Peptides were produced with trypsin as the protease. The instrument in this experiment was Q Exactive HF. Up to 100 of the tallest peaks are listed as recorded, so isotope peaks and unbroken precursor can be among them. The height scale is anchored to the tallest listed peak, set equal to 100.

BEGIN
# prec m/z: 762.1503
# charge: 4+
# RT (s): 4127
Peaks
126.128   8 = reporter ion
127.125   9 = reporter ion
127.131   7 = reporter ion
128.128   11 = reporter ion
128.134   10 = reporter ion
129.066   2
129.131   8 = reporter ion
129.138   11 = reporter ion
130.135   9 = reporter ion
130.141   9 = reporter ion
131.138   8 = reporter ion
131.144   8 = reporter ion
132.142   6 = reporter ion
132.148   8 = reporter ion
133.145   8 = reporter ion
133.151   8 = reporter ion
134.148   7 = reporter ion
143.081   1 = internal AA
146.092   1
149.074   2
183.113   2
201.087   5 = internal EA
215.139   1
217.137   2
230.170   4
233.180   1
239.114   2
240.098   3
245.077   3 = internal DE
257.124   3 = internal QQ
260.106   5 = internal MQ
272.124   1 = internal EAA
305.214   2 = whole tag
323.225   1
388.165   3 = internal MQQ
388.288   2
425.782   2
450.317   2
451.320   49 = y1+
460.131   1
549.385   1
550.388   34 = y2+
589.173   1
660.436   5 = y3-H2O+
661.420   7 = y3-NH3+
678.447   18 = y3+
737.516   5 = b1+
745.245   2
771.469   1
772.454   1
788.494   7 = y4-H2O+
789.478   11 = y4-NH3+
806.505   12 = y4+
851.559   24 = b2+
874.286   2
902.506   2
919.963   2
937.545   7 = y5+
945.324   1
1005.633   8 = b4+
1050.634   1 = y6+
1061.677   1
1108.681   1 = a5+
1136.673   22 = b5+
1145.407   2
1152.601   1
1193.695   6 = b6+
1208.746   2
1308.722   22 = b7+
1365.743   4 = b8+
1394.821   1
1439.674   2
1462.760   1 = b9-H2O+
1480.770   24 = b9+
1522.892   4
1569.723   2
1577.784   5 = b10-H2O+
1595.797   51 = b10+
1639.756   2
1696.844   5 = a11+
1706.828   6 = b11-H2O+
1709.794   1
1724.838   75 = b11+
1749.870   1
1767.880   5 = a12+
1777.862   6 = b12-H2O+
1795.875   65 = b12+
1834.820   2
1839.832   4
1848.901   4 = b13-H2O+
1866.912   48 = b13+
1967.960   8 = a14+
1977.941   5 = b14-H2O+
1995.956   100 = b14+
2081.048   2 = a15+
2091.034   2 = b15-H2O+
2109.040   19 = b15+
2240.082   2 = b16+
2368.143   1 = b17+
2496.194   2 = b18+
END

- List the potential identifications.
  [TMTpro]-K[TMTpro]NPGMGN[Deamidated]GDDEAAELMQQVK[TMTpro]
Conf.: 0.99

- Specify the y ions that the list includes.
  y1, y2, y3, y4, y5 and y6.

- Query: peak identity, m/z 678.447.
  m/z 678.447, ion y3+, the last 3 residues (QVK), charge 1+.